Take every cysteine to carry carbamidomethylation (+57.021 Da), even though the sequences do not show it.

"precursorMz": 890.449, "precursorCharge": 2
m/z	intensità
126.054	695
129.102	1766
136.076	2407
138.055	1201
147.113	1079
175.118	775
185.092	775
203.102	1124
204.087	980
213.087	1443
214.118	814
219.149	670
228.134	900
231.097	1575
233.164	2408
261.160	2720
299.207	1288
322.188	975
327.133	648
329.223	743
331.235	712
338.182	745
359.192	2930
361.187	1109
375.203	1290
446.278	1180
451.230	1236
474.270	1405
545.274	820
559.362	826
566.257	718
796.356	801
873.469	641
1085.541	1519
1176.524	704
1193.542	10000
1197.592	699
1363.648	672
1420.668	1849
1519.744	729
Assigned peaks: y1 +R 175.118, y2 +F 322.188, y3 +E 451.230, y4 +D 566.257, y10 1193.542, y12 +GI 1363.648, y13 +G 1420.668, y14 +V 1519.744, b2 +IF 261.160, b5 +VGG 474.270, y10-17 1176.524, a2 233.164, a5 446.278, internal-PS 185.092, internal-TE-28 203.102, internal-TE-18 213.087, internal-NV 214.118, internal-GGI 228.134, internal-TE 231.097, internal-FVGG 361.187
Top hit: IFVGGIPSNVTEDEFR
How sure: 0.99
Lower-ranked matches: nothing close
Modifications: none
Formula: C80H122N20O26
Calculated monoisotopic mass: 1778.8839 Da
Share of listed intensity explained: 60%
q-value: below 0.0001
Observed mass: 1778.883 Da

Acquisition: The sample was obtained from Glycine max. Sample details: material: leaf; setting: growth chamber, vermiculite; time: 28 days after planting. Cleavage enzyme: trypsin. Mass spectrometer: Q Exactive HF.